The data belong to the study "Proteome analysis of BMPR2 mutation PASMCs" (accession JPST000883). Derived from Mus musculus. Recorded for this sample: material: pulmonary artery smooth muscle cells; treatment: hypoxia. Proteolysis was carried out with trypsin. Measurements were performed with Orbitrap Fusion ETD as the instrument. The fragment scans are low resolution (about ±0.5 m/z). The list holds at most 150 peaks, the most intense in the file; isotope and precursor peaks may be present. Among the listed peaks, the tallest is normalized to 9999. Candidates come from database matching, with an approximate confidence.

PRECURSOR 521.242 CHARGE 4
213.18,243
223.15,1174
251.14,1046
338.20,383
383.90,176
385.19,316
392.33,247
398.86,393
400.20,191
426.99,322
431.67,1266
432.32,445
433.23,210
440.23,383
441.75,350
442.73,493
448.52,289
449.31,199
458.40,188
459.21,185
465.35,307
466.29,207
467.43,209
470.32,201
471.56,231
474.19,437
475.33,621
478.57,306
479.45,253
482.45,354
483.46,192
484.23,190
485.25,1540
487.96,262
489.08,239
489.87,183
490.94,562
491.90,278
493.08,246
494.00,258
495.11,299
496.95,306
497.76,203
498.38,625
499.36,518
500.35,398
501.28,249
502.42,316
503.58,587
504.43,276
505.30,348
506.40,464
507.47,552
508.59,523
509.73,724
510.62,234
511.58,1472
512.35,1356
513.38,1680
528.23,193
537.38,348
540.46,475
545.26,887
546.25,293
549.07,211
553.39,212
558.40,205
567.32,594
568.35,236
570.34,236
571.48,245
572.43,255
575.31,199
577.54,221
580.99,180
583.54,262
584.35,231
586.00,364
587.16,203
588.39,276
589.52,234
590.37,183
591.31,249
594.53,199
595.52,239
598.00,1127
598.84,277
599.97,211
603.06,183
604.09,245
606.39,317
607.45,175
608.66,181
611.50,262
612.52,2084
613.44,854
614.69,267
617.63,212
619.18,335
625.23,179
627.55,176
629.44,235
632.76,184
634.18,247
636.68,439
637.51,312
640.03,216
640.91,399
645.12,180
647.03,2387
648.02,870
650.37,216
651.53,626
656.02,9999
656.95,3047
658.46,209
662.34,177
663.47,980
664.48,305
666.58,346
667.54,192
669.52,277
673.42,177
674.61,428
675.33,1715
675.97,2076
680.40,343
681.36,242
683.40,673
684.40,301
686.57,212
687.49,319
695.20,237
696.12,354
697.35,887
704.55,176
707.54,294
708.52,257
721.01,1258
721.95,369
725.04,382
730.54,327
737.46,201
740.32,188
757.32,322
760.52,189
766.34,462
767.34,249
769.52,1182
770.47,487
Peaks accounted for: 474.19 b4 | 513.38 y13³⁺ | 545.26 b5 | 546.25 b5 M+1 | 598.00 y10²⁺ | 663.47 y11²⁺ | 721.01 y12²⁺ | 757.32 b7 | 769.52 y13²⁺
Leading candidate: MDINAPDMDVQGPDWHLK [secure, 99%]
Modified residues: none; Elemental formula: C90H136N24O29S2; Matched intensity: 11%; Backbone bonds with an ion: 5 of 17; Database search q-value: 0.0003; Organism: Mus musculus